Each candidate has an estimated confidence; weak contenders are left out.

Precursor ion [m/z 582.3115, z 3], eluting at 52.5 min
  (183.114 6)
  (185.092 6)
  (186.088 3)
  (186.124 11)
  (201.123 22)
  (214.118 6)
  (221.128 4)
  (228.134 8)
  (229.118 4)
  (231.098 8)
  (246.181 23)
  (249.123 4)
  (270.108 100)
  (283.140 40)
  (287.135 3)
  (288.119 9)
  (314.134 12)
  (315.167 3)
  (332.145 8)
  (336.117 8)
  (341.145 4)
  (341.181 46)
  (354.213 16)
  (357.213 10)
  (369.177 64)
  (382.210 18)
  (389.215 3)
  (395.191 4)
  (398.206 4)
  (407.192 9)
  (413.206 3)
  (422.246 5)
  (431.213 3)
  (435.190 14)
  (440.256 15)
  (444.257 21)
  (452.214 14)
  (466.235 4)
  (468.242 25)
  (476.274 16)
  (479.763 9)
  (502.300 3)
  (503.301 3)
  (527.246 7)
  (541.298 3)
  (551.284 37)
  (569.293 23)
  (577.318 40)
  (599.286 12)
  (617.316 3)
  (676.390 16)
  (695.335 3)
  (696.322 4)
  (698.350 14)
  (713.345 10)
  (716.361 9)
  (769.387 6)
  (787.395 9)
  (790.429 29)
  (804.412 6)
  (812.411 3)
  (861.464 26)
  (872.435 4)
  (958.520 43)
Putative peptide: PGDVVTFAPANVTTEVK
Probability: 99%
PTMs: none; Observed mass: 1743.913 Da; Residues the ladder does not order: P1-D3, T14-E15, V16-K17
Peak labels: b3 at 270.108, b4 at 369.177, a4 at 341.181, y9 at 958.520, y5 at 577.318, int PAN at 283.140, b6-H2O at 551.284, y7 at 790.429, y8 at 861.464, b5 at 468.242, y2 at 246.181, b6 at 569.293, int VT at 201.123, int PANV at 382.210, y6 at 676.390, y4 at 476.274, b7-H2O at 698.350, int TTE-H2O at 314.134, int NV-CO at 186.124, y3-H2O at 357.213, b7 at 716.361, y9(2+) at 479.763, b8 at 787.395, int TTE at 332.145, int TE at 231.098, int VT-H2O at 183.114, b8-H2O at 769.387, int NV at 214.118, int EV at 229.118, int TF-CO at 221.128, int TF at 249.123, int VTTE at 431.213, int NVT at 315.167, int AN at 186.088, a6 at 541.298

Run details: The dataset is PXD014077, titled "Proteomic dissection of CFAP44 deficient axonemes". This one is from Leishmania mexicana MHOM/GT/2001/U1103. Promastigotes extracted with 1% octylglucoside, then 1M NaCl; flagellar skeletons purified by sucrose gradient centrifugation; FASP tryptic digestion; LC-MS/MS on Q Exactive; label-free quantitation (SINQ). The sample: strain: MHOM/GT/2001/U1103 Cas9 T7; material: flagellar skeletons (axonemes) of promastigotes; genotype: parental (Cas9 T7); extract: detergent- and salt-insoluble flagellar skeleton fraction. The enzyme used for digestion was trypsin. Note that the data were acquired on Q Exactive with HCD fragmentation.